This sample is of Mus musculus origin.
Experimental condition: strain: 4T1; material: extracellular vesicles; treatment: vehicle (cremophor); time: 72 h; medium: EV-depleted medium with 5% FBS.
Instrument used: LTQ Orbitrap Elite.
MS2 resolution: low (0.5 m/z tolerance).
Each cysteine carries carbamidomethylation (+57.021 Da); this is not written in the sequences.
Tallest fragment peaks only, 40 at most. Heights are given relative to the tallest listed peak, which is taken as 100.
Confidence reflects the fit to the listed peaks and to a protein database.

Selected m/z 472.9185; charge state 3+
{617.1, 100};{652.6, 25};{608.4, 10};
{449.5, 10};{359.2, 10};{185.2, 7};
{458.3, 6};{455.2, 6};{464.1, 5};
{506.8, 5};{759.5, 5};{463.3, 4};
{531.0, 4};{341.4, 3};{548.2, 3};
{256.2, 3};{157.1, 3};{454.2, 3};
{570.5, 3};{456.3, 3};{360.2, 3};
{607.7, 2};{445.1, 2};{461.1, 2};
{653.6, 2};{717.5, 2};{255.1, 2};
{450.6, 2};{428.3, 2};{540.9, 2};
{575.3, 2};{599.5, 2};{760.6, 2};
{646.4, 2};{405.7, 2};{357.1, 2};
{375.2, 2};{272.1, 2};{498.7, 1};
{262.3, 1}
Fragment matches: nothing assigned
Suggested sequence: unidentified
Precursor neutral mass: 1415.734 Da